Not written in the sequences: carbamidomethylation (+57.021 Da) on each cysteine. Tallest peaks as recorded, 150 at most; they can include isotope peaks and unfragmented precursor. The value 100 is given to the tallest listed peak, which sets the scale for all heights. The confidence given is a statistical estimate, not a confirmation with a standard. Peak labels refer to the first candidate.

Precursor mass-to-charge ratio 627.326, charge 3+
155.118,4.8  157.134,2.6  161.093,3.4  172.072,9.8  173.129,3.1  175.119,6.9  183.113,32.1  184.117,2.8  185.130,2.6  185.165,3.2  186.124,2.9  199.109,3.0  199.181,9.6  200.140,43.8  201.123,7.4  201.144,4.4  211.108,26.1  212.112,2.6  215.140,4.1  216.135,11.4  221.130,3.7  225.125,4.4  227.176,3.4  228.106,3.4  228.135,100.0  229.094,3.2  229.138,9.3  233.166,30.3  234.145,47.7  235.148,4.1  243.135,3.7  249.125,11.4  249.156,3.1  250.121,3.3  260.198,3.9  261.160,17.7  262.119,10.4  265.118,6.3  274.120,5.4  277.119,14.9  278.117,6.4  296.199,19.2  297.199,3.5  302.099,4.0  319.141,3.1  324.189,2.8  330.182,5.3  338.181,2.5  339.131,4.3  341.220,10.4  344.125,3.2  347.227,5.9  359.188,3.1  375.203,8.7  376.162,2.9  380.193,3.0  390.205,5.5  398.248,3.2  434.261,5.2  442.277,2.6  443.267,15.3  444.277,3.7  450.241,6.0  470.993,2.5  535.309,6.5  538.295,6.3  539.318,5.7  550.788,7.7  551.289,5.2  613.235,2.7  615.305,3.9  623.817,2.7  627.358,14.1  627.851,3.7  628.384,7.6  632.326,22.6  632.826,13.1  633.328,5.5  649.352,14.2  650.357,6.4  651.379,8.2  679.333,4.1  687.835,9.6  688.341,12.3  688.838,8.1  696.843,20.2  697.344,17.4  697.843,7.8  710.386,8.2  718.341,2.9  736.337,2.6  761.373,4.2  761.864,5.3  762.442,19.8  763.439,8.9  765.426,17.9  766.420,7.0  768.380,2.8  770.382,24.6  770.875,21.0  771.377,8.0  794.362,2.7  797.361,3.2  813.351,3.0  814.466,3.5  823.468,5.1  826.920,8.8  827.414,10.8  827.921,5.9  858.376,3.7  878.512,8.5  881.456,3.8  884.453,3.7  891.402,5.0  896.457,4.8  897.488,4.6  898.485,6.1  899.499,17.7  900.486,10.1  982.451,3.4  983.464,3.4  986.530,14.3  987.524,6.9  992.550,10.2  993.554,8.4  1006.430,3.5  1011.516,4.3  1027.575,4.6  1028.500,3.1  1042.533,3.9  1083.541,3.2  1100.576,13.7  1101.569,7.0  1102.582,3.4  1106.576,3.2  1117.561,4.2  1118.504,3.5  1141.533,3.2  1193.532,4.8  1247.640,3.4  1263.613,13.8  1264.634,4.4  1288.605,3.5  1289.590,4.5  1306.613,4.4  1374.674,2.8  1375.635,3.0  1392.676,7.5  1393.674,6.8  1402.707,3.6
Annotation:
228.135: b2
234.145: y2
200.140: a2
183.113: internal SI-H2O
233.166: internal LF-CO
211.108: b2-NH3
770.382: y13(2+)
632.326: y11(2+)
696.843: y12(2+)
762.442: y7
899.499: y8
261.160: internal LF
697.344: y12(2+) iso1
277.119: internal FE
986.530: y9
649.352: y6
1100.576: y10
632.826: y11(2+) iso1
688.341: y12-H2O(2+) iso1
249.125: internal FE-CO
216.135: y2-H2O
827.414: y14(2+) iso1
341.220: b3
687.835: y12-H2O(2+)
229.138: b2 iso1
763.439: y7 iso1
826.920: y14(2+)
375.203: internal NLF
688.838: y12-H2O(2+) iso2
697.843: y12(2+) iso2
550.788: y10(2+)
1392.676: y12
201.123: internal SI
1393.674: y12 iso1
535.309: y5
650.357: y6 iso1
347.227: y3
827.921: y14(2+) iso2
390.205: internal LFE
633.328: y11(2+) iso2
761.864: y13-NH3(2+)
434.261: y4
551.289: y10(2+) iso1
201.144: a2 iso1
761.373: y13-H2O(2+)
235.148: y2 iso1
1083.541: y10-NH3
173.129: internal SI-CO
184.117: internal SI-H2O iso1
324.189: b3-NH3
1374.674: y12-H2O
212.112: b2-NH3 iso1
338.181: internal SHL
ID: LNLFEYNSHLNTSISK
Confidence in the match: 99%
Bonds covered: 13 of 15; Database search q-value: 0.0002

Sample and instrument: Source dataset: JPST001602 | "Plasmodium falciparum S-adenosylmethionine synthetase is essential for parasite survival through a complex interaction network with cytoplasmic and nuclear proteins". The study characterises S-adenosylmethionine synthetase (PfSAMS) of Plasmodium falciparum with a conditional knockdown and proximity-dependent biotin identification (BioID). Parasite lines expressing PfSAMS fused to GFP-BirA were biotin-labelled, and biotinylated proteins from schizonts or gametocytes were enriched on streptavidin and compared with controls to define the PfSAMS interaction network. Sample details: organism: Plasmodium falciparum; strain: NF54; extract: streptavidin pull-down of biotinylated proteins; method: nanoLC-MS/MS Orbitrap Exploris 480 DDA positive mode. Protein cleavage by trypsin. Fragmentation was done with HCD.